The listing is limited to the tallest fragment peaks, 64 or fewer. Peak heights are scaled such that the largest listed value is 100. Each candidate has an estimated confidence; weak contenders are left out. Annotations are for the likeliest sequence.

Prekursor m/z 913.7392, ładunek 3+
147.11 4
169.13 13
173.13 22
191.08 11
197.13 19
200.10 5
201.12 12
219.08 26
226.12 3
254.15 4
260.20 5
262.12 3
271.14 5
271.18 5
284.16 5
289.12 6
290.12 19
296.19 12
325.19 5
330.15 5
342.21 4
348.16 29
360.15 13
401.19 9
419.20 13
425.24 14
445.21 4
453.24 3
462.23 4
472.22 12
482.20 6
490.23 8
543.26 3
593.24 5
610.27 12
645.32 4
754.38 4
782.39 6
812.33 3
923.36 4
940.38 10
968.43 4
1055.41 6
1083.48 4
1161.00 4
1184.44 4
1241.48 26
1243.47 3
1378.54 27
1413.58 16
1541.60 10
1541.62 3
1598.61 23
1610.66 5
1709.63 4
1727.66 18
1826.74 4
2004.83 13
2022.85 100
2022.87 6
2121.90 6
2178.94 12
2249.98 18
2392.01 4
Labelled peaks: y17 = 2022.85, b3 = 348.16, y11 = 1378.54, y10 = 1241.48, internal M[+15.9949]A = 219.08, y13 = 1598.61, a2 = 173.13, internal M[+15.9949]AA = 290.12, internal VP = 197.13, y20 = 2249.98, y14 = 1727.66, internal PVVE = 425.24, b4 = 419.20, internal VP-CO = 169.13, y17-H2O = 2004.83, internal VPV = 296.19, y4 = 610.27, y19 = 2178.94, b2 = 201.12, b5-H2O = 472.22, internal M[+15.9949]A-CO = 191.08, y7 = 940.38, y12 = 1541.60, b4-H2O = 401.19, b5 = 490.23, y3 = 482.20, y8 = 1055.41, y18 = 2121.90, y4-NH3 = 593.24, internal AAAG = 271.14, internal AAG = 200.10, b3-CH4SO = 284.16, y2 = 260.20, internal AGVP = 325.19, b3-H2O = 330.15, y14-H2O = 1709.63, y1 = 147.11, internal GVP = 254.15, internal PVVEGY = 645.32, y21++ = 1161.00, y7-NH3 = 923.36, y15 = 1826.74, y9 = 1184.44, a5 = 462.23, y22 = 2392.01, b6-H2O = 543.26, y6 = 812.33
Top hit: SIM[+15.9949]AAAGVPVVEGYHGEDQSDQC[+119.0041]LK (prob. 0.40) or another sequence or form (prob. 0.60)
Measured neutral mass: 2738.196 Da

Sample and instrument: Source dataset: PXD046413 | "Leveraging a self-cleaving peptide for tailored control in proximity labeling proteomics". Source organism: Homo sapiens. Sample details: material: cells; extract: streptavidin pull-down of biotinylated proteins. Protein cleavage by trypsin. MS used: Q Exactive HF. The peak lists were processed by MaxQuant, which moves fragments of known charge to their 1+ m/z.